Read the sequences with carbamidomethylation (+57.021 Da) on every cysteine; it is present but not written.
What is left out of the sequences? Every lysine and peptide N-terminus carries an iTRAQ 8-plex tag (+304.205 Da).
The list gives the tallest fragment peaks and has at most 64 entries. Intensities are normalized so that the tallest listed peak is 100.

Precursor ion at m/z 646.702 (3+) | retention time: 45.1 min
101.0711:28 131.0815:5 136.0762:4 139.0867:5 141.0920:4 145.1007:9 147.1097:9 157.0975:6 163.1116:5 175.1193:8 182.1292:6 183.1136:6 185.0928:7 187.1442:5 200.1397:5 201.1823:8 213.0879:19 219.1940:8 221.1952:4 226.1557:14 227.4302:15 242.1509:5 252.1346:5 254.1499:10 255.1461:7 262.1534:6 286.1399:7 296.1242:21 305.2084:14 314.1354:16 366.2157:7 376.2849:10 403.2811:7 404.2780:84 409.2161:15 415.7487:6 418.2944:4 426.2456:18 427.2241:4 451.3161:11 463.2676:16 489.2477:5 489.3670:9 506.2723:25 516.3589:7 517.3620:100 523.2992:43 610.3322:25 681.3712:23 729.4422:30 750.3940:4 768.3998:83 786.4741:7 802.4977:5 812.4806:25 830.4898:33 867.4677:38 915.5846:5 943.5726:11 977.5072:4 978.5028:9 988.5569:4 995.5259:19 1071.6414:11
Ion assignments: y1 +R (175.1193) | y4 +PGP (426.2456) | y5 +P (523.2992) | y5^2+ (262.1534) | y6 +S (610.3322) | y7 +A (681.3712) | y8 +S (768.3998) | y9 +V (867.4677) | y10 +Q (995.5259) | b1 +V (404.2780) | b2 +L (517.3620) | b4 +PD (729.4422) | b5 +T (830.4898) | b6 +L (943.5726) | b7 +Q (1071.6414) | y2-17 (255.1461) | y4-17 (409.2161) | y5-17 (506.2723) | y8-18 (750.3940) | y10-18 (977.5072) | y10-17 (978.5028) | b5-18 (812.4806) | a1 (376.2849) | a2 (489.3670) | a5 (802.4977) | a6 (915.5846) | int(SP-28) (157.0975) | int(SP) (185.0928) | int(PD) (213.0879) | int(LQ) (242.1509) | int(PPG) (252.1346) | int(PDT-18) (296.1242) | int(PDT) (314.1354) | Imm-Q (101.0711)
Top candidate: VLPDTLQVSASPPGPR
Match confidence: 0.99
Share of listed intensity explained: 77%
Bond coverage: 12 of 15
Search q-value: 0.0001
Order not fixed by the main ion series: P3-D4, P13-P15

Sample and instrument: Material from Capra hircus was analysed. Sample details: strain: Anhui white goat; material: ovary; itraq mix: prepubertal and pubertal ovaries. Proteins were proteolysed with trypsin. Acquired on Q Exactive HF.